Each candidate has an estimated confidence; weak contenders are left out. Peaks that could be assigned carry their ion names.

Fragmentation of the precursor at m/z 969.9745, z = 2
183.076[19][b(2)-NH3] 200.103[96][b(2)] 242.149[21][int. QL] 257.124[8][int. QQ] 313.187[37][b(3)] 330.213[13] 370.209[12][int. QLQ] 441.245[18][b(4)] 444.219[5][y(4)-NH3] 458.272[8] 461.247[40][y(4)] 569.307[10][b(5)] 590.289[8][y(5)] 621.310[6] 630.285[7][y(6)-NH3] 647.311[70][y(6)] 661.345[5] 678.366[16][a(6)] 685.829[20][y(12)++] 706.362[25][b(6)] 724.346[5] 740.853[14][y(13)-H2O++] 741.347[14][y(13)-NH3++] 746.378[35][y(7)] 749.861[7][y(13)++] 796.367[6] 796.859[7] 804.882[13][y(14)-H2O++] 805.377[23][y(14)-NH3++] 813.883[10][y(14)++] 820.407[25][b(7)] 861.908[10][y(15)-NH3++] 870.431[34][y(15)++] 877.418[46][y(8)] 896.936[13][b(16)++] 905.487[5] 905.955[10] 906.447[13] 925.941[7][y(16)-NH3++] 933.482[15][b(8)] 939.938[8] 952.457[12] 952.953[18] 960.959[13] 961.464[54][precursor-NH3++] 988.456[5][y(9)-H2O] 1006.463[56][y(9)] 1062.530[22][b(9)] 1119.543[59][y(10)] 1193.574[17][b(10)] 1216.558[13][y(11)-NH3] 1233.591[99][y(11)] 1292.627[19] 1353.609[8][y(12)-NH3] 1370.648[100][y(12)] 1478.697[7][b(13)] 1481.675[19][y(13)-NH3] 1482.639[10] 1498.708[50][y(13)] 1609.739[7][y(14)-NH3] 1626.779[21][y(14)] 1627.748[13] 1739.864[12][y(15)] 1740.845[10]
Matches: {"AQLQQHNLEMVGEGTRQ": "99%"}
Chemical formula: C79H131N27O28S | Calculated monoisotopic mass: 1937.9378 Da | Precursor mass error: -1.7 ppm | Explained intensity: 87% | Cleavages seen: 13 of 16 | Protein: Upstream stimulatory factor 2 (USF2, Q15853) | Neutral mass: 1937.934 Da | Order not shown by the fragments: A1-Q2, G14-R16

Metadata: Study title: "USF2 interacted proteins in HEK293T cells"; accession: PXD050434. Source species: Homo sapiens. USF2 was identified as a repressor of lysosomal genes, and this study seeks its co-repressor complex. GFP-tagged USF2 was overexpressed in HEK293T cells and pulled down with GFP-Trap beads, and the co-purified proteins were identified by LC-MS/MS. Sample details: strain: HEK293T; material: cells; genotype: overexpression of GFP-USF2; treatment: GFP-Trap pull-down (bait GFP-USF2); extract: GFP-Trap eluate. The peptides result from digestion with trypsin. Fragmentation by HCD; spectra measured on Orbitrap Exploris 240.